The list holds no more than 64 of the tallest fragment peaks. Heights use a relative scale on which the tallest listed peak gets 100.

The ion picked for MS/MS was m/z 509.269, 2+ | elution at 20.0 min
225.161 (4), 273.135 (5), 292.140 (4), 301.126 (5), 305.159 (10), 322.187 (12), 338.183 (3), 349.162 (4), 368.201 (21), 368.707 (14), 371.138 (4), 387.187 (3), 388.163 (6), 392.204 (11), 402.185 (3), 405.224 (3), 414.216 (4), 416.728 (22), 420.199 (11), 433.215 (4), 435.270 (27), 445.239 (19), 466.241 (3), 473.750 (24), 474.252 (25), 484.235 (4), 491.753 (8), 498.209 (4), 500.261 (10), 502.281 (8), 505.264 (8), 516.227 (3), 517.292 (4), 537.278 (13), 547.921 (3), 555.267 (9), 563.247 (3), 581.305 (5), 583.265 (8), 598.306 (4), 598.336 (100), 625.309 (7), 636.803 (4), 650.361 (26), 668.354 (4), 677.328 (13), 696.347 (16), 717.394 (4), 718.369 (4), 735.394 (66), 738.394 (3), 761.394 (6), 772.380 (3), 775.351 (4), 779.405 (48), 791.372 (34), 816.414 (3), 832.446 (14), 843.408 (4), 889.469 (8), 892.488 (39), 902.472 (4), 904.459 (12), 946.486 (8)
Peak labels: 322.187: y2, 435.270: y3, 598.336: y4, 735.394: y5, 368.201: y5²⁺, 832.446: y6, 416.728: y6²⁺, 889.469: y7, 445.239: y7²⁺, 946.486: y8, 473.750: y8²⁺, 420.199: b5, 583.265: b6, 696.347: b7, 843.408: b8, 305.159: y2-NH3, 581.305: y4-NH3, 718.369: y5-NH3, 402.185: b5-H2O, 392.204: a5, 555.267: a6, 668.354: a7, 500.261: precursor-H2O²⁺, 292.140: internal GPH, 349.162: internal GGPH, 414.216: internal HYI, 474.252: y8²⁺ iso1
Hits: {"AGGPHYIFR": "50%", "AGGPHYLFR": "50%"}
Measured neutral mass: 1016.523 Da

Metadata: The sample material stems from Adineta vaga. Sample details: material: whole animal soluble protein extract. The protease used was trypsin. Source instrument: timsTOF Pro.